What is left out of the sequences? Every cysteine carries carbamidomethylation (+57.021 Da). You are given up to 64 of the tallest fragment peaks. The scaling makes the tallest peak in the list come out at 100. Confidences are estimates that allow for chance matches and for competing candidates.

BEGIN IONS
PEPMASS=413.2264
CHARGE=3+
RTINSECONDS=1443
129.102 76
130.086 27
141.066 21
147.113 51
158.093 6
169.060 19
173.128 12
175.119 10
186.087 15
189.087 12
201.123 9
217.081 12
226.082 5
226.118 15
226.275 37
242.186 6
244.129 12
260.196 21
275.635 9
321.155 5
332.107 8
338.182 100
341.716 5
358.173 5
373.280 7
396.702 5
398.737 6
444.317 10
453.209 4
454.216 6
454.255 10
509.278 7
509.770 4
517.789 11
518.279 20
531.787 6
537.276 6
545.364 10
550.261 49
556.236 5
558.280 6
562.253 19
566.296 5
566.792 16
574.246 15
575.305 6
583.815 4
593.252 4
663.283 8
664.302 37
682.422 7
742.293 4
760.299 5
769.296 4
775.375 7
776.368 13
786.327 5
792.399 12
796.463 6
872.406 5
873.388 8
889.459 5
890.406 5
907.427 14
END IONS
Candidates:
1) ANQQNHTALLK, probability 99%
Monoisotopic mass: 1236.6575 Da
Bonds covered: 9 of 10
Species: Chlamydomonas reinhardtii
Neutral mass: 1236.657 Da
Identified fragments:
ion	m/z
y1-H2O	129.102
y1-NH3	130.086
y1	147.113
a2	158.093
b2-NH3	169.060
b2	186.087
y2-H2O	242.186
y2	260.196
y6^2	341.716
y3	373.280
y7^2	398.737
y4	444.317
y8-NH3^2	454.255
y9-H2O^2	517.789
y9-NH3^2	518.279
b10-H2O^2	537.276
y5	545.364
y10-NH3^2	575.305
y10^2	583.815
y6	682.422
y7	796.463

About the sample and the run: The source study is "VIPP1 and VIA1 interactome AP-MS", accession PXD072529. Species listed for the study: Synechocystis sp. PCC 6803 and Chlamydomonas reinhardtii. Sample conditions: extract: co-immunoprecipitation eluate, in-gel trypsin digest. Cleaved with trypsin. The spectra were recorded with HCD fragmentation.